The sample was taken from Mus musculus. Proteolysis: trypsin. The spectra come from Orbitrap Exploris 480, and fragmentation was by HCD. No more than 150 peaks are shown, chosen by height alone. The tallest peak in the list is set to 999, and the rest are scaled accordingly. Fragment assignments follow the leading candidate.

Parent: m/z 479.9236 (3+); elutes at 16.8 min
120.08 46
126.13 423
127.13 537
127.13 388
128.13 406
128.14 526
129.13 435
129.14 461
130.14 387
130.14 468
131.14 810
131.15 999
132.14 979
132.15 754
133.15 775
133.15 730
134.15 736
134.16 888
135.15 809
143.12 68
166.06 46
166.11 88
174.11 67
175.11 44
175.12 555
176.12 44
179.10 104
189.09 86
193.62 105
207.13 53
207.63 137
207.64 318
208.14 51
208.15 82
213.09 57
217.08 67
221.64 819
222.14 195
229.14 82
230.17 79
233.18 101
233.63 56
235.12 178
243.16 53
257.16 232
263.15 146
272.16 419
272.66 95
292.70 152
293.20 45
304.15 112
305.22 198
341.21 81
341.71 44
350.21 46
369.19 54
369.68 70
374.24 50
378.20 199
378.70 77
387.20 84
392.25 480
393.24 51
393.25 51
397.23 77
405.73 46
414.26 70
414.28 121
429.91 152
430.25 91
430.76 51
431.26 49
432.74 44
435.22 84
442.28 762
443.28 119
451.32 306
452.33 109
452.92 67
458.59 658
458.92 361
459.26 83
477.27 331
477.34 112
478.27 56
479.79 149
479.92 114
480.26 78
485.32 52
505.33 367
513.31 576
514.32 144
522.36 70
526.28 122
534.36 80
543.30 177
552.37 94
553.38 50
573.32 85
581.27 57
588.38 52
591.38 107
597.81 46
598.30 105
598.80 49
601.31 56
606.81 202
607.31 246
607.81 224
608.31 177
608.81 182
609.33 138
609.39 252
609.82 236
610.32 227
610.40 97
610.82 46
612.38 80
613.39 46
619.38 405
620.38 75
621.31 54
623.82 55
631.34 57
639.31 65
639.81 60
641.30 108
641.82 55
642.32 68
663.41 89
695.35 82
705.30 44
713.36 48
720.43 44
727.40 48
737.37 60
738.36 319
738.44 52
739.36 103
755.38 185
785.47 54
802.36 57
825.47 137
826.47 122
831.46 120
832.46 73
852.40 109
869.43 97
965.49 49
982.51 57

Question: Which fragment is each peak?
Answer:
126.13 reporter ion
127.13 reporter ion
127.13 reporter ion
128.13 reporter ion
128.14 reporter ion
129.13 reporter ion
129.14 reporter ion
130.14 reporter ion
130.14 reporter ion
131.14 reporter ion
131.15 reporter ion
132.14 reporter ion
132.15 reporter ion
133.15 reporter ion
133.15 reporter ion
134.15 reporter ion
134.16 reporter ion
135.15 reporter ion
166.11 y_2^2
175.12 y_1
176.12 y_1 isotope
272.16 y_4-64^2
272.66 y_4-64^2 isotope
304.15 y_4^2
305.22 intact tag
392.25 b_1
393.25 b_1 isotope
414.26 y_3-64
458.59 prec-64^3
458.92 prec-64^3 isotope
459.26 prec-64^3 2nd isotope
477.34 a_2
479.92 prec^3
480.26 prec^3 isotope
505.33 b_2
543.30 y_4-64
591.38 a_3
619.38 b_3
620.38 b_3 isotope
705.30 y_5-17
755.38 y_6-64
802.36 y_6-17
831.46 b_5
832.46 b_5 isotope
869.43 y_7-64
982.51 y_8-64

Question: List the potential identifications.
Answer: (+304.21)-SLNPDEM(+15.99)RR (secure)
Likely also present: (+304.21)-HAVSEGTK(+304.21), charge 3, m/z 479.62; its peaks: y_1 451.32, b_2 513.31, y_2 552.37, y_3 609.39, b_3 612.38, y_4 738.44, y_5 825.47